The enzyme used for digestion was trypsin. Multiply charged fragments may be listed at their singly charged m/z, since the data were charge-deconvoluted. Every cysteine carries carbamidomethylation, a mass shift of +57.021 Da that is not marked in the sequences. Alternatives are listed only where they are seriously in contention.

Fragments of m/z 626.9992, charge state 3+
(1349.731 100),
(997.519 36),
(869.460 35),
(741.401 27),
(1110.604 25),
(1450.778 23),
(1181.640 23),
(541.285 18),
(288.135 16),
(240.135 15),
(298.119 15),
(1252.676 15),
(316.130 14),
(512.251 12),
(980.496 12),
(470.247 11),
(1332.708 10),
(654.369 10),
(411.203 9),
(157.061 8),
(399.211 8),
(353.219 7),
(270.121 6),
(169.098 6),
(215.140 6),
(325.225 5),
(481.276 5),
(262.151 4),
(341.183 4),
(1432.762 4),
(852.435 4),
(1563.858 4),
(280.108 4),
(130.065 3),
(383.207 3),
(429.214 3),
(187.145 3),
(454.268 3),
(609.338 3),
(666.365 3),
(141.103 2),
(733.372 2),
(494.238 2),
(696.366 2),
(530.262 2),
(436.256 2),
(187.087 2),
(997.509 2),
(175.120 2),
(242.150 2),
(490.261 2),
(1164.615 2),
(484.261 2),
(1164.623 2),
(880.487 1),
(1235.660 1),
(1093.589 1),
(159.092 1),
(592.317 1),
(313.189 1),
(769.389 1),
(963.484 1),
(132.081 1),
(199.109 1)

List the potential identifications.
EWLTPAALQQSLAAHSR [0.99]

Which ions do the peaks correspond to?
y_13 = 1349.731, y_9 = 997.519, y_8 = 869.460, y_7 = 741.401, y_10 = 1110.604, y_14 = 1450.778, y_11 = 1181.640, y_5 = 541.285, a_2 = 288.135, int(PAA) = 240.135, b_2-H2O = 298.119, y_12 = 1252.676, b_2 = 316.130, b_4-H2O = 512.251, y_9-NH3 = 980.496, y_4 = 470.247, y_13-NH3 = 1332.708, y_6 = 654.369, b_3-H2O = 411.203, y_3 = 399.211, int(PAAL) = 353.219, int(PA) = 169.098, int(LT) = 215.140, int(PAALQ) = 481.276, y_2 = 262.151, int(TPAA) = 341.183, y_14-H2O = 1432.762, y_8-NH3 = 852.435, y_15 = 1563.858, b_3 = 429.214, int(LT-CO) = 187.145, int(PAALQQ) = 609.338, y_13-H2O²⁺ = 666.365, int(PA-CO) = 141.103, b_4 = 530.262, y_1 = 175.120, int(LQ) = 242.150, y_9-H2O²⁺ = 490.261, y_11-NH3 = 1164.615, y_14³⁺ = 484.261, y_12-NH3 = 1235.660, imm(W) = 159.092, int(ALQ) = 313.189, b_7 = 769.389, int(TP) = 199.109